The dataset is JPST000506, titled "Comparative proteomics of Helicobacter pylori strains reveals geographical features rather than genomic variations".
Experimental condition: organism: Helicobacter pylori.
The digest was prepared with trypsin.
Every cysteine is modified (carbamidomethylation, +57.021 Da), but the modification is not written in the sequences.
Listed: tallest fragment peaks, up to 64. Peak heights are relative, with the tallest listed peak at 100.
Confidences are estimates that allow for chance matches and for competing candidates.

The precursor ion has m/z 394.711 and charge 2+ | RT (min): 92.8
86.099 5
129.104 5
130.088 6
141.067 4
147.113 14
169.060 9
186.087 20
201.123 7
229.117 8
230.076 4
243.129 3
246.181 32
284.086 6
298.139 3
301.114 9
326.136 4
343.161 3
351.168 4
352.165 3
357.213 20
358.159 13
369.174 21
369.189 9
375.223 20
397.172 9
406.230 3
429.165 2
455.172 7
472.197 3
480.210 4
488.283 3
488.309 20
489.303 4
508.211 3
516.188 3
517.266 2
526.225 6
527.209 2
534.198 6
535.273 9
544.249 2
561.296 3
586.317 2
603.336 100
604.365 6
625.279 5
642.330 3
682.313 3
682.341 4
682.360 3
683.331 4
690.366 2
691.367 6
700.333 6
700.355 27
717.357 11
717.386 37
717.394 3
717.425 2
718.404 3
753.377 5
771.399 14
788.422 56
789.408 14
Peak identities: {"147.113": "y1 +K", "246.181": "y2 +V", "375.223": "y3 +E", "488.309": "y4 +L", "603.336": "y5 +D", "717.386": "y6 +N", "186.087": "b2 +AN", "301.114": "b3 +D", "129.104": "y1-18", "130.088": "y1-17", "357.213": "y3-18", "586.317": "y5-17", "700.355": "y6-17", "169.060": "b2-17", "284.086": "b3-17", "397.172": "b4-17", "625.279": "b6-17", "201.123": "internal-DL-28", "229.117": "internal-DL", "230.076": "internal-ND", "343.161": "internal-NDL", "358.159": "internal-DLE"}
Sequences that fit: {"ANDLEVK": "near certain, 99%"}
Modifications: none | Monoisotopic mass: 787.4076 Da | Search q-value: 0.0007 | Order not shown by the fragments: none